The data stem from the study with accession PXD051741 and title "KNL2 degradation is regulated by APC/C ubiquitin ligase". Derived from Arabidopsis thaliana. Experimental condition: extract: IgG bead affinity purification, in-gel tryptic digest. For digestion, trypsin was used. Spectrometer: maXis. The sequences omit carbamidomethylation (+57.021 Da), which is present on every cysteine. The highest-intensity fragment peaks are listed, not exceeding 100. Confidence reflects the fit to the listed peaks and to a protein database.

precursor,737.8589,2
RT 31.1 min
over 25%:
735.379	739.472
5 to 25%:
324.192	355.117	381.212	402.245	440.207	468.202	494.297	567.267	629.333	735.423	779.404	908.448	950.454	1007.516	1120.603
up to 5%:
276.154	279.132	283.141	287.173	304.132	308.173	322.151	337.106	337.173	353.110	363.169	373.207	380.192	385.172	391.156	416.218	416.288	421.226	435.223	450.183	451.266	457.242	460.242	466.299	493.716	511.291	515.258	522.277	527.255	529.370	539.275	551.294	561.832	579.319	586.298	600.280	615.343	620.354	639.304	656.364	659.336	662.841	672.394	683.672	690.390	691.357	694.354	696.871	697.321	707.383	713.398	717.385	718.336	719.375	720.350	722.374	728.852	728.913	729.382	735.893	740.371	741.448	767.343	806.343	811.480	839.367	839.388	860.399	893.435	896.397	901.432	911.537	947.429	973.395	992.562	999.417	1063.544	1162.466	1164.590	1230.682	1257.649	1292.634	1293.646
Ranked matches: {"CGHLVEAEQYIR": 0.99}
Modified residues: only the fixed ones | Elemental formula: C63H99N19O20S | Monoisotopic mass: 1473.7034 Da | Matched intensity: 26% | Backbone bonds with an ion: 8 of 11 | Precursor neutral mass: 1473.703 Da
Assigned peaks:
  308.173 int. GHL
  337.106 b3-H2O
  355.117 b3
  440.207 a4
  450.183 b4-H2O
  451.266 y3
  468.202 b4
  539.275 a5
  567.267 b5
  579.319 y4
  629.333 y10(2+)
  728.852 precursor-H2O(2+)
  767.343 b7
  779.404 y6
  896.397 b8
  908.448 y7
  1007.516 y8
  1120.603 y9
  1257.649 y10